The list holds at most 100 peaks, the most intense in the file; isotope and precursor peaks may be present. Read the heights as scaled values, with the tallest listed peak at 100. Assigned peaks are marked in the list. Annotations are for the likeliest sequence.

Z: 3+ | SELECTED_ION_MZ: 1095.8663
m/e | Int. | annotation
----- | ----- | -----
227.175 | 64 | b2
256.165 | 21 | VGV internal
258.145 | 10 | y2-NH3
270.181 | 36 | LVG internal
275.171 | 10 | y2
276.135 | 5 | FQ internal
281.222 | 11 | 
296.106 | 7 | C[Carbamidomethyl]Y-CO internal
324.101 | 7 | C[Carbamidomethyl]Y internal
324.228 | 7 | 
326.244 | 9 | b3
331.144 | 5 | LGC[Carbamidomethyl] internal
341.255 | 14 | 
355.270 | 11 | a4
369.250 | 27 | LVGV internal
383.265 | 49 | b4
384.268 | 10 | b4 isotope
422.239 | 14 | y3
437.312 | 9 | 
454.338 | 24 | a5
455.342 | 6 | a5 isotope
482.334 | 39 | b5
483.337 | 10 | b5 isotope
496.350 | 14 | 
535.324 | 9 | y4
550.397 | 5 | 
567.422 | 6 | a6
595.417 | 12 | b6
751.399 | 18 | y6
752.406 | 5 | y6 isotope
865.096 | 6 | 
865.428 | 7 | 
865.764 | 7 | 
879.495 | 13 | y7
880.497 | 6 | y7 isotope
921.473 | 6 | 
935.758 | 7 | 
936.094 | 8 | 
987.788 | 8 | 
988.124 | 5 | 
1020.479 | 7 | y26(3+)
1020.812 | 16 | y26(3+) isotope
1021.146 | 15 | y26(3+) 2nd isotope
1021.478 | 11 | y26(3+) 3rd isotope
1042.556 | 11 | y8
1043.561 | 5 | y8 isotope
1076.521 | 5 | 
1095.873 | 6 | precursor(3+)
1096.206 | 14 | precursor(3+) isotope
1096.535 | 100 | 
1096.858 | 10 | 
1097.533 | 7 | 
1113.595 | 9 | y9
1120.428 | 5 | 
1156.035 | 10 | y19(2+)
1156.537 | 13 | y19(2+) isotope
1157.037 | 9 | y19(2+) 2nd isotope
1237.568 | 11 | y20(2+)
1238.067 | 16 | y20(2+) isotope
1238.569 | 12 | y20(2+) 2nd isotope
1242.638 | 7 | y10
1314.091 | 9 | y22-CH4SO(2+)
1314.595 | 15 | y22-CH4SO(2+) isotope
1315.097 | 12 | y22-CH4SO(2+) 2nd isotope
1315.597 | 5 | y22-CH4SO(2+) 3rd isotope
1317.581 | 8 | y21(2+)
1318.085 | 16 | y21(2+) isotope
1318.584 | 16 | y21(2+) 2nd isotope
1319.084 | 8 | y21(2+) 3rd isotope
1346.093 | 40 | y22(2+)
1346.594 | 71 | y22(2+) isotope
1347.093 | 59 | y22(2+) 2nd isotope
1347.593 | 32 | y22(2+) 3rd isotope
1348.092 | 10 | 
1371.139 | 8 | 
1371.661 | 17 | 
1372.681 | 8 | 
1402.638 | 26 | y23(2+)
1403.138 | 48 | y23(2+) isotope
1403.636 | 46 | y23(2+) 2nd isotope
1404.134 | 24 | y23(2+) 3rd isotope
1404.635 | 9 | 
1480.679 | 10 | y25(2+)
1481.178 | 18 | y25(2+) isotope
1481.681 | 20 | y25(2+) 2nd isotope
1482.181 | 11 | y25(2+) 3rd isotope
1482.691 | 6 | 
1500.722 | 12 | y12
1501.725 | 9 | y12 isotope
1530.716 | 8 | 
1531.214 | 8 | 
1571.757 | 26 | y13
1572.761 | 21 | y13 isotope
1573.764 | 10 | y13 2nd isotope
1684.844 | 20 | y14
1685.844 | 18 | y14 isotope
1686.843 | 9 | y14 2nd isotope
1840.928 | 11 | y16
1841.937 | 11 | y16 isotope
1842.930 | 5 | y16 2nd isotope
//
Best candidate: LLVGVLGC[Carbamidomethyl]YC[Carbamidomethyl]YM[Oxidation]GVIAEEEAYKSELFQK
Assignment confidence: 0.99
Modifications: carbamidomethylation on C8, carbamidomethylation on C10 and oxidation on M12 | Precursor mass error: -1.1 ppm | Share of listed intensity explained: 80% | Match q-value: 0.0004 | From protein: Serine-protein kinase ATM (ATM, Q13315) | Position in protein: 721-748 | Protein's organism: Homo sapiens | Residues the ladder does not order: C10-M12, G13-V14, S23-E24, Q27-K28

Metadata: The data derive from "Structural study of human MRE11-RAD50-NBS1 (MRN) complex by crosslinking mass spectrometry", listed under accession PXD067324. Origin (species): Homo sapiens. Crosslinking mass spectrometry of purified recombinant human MRE11-RAD50-NBS1 (MRN) complex bound to DNA in the presence of ATM, to support cryo-EM structural models of DNA end sensing. One crosslinked gel sample was injected twice with two stepped collision energy settings. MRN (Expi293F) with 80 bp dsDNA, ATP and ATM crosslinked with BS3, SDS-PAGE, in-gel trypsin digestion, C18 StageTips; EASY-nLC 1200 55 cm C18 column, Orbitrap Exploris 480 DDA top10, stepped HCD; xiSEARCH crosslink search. enzyme=trypsin. The mass spectrometer was Orbitrap Exploris 480. Processing: isotope clusters collapsed and converted to charge 1; other peaks left as measured.